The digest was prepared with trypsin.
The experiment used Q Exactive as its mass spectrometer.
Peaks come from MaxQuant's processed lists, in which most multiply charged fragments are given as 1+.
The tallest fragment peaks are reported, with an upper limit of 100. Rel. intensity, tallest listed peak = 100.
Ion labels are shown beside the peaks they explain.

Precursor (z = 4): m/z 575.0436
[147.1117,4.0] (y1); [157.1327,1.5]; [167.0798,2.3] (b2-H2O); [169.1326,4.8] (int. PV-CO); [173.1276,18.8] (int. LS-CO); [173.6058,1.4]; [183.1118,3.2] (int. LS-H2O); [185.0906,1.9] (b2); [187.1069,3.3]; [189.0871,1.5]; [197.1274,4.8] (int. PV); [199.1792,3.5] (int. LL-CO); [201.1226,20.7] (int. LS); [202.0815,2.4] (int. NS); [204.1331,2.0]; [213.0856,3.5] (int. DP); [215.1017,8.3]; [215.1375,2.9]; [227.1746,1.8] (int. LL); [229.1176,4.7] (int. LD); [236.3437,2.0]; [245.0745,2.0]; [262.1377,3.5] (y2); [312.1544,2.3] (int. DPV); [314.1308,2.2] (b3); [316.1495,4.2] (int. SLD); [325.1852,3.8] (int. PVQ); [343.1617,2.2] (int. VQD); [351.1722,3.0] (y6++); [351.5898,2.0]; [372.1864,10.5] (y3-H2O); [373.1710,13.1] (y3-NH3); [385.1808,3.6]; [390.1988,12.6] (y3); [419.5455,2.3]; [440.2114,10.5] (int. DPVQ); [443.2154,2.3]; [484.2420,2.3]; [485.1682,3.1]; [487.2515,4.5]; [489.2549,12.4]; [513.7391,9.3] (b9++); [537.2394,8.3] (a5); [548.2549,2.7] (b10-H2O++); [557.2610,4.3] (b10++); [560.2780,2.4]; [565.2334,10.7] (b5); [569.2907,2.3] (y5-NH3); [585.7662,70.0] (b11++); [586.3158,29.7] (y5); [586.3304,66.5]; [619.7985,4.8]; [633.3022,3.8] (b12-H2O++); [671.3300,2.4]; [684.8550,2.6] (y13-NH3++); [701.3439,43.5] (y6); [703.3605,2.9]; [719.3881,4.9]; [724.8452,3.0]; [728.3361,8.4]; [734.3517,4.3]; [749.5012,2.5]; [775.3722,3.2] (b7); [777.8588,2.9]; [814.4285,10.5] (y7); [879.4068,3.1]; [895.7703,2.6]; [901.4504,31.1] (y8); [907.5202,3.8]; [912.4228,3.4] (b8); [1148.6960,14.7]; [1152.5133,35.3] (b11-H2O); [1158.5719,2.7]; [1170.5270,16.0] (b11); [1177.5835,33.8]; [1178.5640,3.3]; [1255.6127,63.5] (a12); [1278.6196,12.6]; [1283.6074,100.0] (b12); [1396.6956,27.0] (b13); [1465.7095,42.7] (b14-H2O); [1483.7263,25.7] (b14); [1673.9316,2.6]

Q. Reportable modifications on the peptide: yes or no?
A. Negative.

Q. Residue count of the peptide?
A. Number of residues: 21.

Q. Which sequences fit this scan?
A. PSENHPLHNSGLLSLDPVQDK
Reliability: confident

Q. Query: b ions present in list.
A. b2, b3, b5, b7, b8, b9, b10, b11, b12, b13 and b14.

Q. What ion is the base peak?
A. m/z 1283.6074 = b12; the first 12 residues (PSENHPLHNSGL), charge 1+.

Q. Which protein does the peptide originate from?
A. Mediator of RNA polymerase II transcription subunit 27 (MED27, Q6P2C8), residues 80 to 100.

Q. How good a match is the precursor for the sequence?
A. Against the calculated m/z of 575.0435, the error is +0.2 ppm.